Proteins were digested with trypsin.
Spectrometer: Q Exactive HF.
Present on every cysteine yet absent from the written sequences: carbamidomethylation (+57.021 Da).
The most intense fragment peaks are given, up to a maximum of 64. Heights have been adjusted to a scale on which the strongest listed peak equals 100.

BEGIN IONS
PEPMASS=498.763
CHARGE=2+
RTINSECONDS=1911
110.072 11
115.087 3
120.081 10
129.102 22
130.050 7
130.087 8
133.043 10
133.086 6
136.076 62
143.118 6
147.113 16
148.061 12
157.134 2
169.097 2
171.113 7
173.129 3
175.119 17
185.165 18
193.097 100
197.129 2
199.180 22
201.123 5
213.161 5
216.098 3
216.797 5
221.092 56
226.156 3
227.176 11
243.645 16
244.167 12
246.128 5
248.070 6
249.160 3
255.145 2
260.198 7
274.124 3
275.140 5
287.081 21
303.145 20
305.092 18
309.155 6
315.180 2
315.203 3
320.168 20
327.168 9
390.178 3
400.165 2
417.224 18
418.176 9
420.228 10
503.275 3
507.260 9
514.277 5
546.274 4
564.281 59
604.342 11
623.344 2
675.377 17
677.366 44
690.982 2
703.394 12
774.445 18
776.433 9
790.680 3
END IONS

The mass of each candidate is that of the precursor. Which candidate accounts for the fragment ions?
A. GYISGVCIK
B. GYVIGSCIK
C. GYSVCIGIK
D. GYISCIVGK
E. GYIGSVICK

B fits best.

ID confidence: confident, 99%
Interpreted peaks:
129.102,y1-H2O
130.087,y1-NH3
133.043,Imm-C(cam)
136.076,Imm-Y
143.118,internal IG-CO
147.113,y1
171.113,internal IG
185.165,internal VI-CO
193.097,a2
213.161,internal VI
221.092,b2
246.128,internal CI-CO
248.070,internal SC
260.198,y2
274.124,internal CI
287.081,internal GSC-H2O
305.092,internal GSC
418.176,internal IGSC
420.228,y3
507.260,y4
546.274,y5-H2O
564.281,y5
677.366,y6
776.433,y7